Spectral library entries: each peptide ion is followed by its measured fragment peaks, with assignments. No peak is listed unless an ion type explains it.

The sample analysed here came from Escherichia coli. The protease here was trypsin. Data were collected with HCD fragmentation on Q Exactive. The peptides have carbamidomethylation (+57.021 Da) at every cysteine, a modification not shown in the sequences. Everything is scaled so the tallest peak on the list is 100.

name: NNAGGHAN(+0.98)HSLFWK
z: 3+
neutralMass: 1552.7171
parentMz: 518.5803
Mz: [1003.4944, 932.4600, 817.4345, 680.3755, 480.2610, 409.2230, 333.1916, 323.1452, 316.1643, 252.1092, 229.0928, 225.0979, 212.0661, 195.0877, 167.0926, 159.0915, 147.1127, 130.0861, 129.1021, 120.0807, 110.0713]
i: [12, 13, 19, 23, 23, 16, 50, 15, 14, 17, 37, 11, 41, 13, 12, 83, 53, 44, 78, 36, 100]
annotation: ["y8", "y7", "y6", "y5", "y3", "y6++", "y2", "internal AGGH", "y2-NH3", "internal GGH", "b2", "internal HS", "b2-NH3", "internal GH", "internal GH-CO", "immonium W", "y1", "y1-NH3", "y1-H2O", "immonium F", "immonium H"]
ID confidence: 99%